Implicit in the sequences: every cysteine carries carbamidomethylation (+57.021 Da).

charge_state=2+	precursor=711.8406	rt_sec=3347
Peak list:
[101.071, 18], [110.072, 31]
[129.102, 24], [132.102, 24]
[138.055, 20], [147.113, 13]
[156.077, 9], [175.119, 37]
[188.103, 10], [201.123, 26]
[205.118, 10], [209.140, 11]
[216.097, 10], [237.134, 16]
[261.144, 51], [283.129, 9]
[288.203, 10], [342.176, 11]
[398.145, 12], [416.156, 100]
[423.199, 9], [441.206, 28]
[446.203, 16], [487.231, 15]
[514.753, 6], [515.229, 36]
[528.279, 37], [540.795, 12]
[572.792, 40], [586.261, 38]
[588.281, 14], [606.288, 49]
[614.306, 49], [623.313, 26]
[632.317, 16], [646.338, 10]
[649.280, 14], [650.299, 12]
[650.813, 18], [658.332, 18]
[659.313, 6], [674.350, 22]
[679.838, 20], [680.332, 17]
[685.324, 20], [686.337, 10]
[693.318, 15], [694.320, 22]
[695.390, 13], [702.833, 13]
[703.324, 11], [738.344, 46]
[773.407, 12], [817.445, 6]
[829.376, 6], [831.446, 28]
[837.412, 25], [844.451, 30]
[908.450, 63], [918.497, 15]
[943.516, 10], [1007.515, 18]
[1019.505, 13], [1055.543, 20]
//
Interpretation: YDHVAVGTGTM(ox)QK
P(correct): 0.99
Lower-ranked matches: none close
Mods: oxidation on M11 | Formula: C60H95N17O21S | Calculated monoisotopic mass: 1421.6609 Da | Share of listed intensity explained: 46% | Measured neutral mass: 1421.667 Da | Order not fixed by the main ion series: Y1-D2, G7-Q12
Fragment matches:
  416.156 b3
  908.450 y9
  738.344 y7
  572.792 y11^2+
  586.261 b5
  515.229 b4
  110.072 Imm-H
  844.451 y9-CH4SO
  837.412 y8
  129.102 y1-H2O
  674.350 y7-CH4SO
  685.324 b6
  679.838 p-CH4SO^2+
  1007.515 y10
  101.071 Imm-Q
  487.231 a4
  702.833 p-H2O^2+
  147.113 y1
  398.145 b3-H2O
  540.795 y11-CH4SO^2+
  703.324 p-NH3^2+
  943.516 y10-CH4SO
  216.097 GTG internal
  423.199 DHVA internal

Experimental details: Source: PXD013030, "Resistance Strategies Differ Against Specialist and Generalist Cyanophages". Sample conditions: organism: Synechococcus; treatment: cyanophage infection. Peptides were generated by digestion with trypsin. Acquired on Q Exactive with HCD.